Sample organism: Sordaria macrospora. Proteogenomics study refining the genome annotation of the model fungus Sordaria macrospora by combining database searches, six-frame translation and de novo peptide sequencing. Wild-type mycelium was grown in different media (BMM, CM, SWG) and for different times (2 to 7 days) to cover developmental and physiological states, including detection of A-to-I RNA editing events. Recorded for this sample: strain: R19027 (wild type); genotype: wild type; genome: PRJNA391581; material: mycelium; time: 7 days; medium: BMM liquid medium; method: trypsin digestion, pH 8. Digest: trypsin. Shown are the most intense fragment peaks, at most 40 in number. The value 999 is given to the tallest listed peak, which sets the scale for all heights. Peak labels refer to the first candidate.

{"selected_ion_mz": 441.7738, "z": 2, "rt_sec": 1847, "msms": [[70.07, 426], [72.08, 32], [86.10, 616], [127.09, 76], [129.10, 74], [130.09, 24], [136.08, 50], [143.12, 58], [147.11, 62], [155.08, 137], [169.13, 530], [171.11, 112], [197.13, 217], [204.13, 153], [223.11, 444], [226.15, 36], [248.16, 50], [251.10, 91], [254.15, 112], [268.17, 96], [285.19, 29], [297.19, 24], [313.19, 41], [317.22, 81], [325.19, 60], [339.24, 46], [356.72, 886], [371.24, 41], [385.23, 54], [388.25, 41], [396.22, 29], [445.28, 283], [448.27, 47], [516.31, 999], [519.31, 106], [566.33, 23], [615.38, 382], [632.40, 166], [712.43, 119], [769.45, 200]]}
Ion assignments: y1 +K 147.11, y2 +G 204.13, y3 +L 317.22, y4 +A 388.25, y5 +G 445.28, y6 +A 516.31, y7 +V 615.38, y8 +P 712.43, y8++ 356.72, y9 +G 769.45, y9++ 385.23, b2 +LG 171.11, b3 +P 268.17, b7 566.33, y1-H2O 129.10, y1-NH3 130.09, a2 143.12, internal GP-CO 127.09, internal GP 155.08, internal PV-CO 169.13, internal PV 197.13, internal GPV 254.15, internal AGAL 313.19, internal GPVA 325.19, internal PVAGA 396.22, immonium P 70.07, immonium V 72.08, immonium L/I 86.10
Suggested sequence: LGPVAGALGK
Match probability: 99%
Molecular formula: C40H71N11O11
Error: -0.5 ppm
Explained intensity: 84%
Bond coverage: 9 of 9
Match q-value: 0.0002
Order not fixed by the main ion series: none